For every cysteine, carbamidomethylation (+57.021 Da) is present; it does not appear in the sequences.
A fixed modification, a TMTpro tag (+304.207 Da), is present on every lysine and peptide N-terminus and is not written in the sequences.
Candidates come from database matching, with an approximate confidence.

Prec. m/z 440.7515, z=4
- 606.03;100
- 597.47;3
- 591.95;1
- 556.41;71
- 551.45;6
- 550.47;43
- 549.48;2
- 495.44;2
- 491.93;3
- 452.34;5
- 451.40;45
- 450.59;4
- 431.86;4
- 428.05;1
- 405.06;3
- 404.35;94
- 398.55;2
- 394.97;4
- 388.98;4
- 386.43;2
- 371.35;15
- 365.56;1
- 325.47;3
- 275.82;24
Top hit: HDVDPNEVVK (confidence 99%)
Modifications: only the fixed ones
Monoisotopic mass: 1758.9761 Da
Matched intensity: 67%
Bonds covered: 4 of 9
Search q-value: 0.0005
Interpreted peaks:
275.82 y2^2
451.40 y1
452.34 y1 isotope
491.93 b6^2
550.47 y2
551.45 y2 isotope
556.41 b7^2
606.03 b8^2

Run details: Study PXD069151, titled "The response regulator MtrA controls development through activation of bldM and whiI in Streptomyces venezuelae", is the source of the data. The sample material stems from Streptomyces venezuelae. The study asks how the response regulator MtrA controls development in Streptomyces venezuelae, whose deletion mutant is bald on R2YE but sporulates on MYM agar. Wild-type and mtrA deletion strains were grown on MYM or R2YE (without glucose) agar and compared by TMT-multiplexed proteomics. Sample conditions: strain: NRRL B-65442; material: mycelium from agar colonies; time: 5 days; mixed channels: wild type and mtrA deletion, each on MYM agar and R2YE agar; genome: NZ_CP018074.1. Protein cleavage by trypsin. MS/MS on Orbitrap Eclipse, fragmentation by CID. Expect fragment mass errors of up to 0.5 m/z.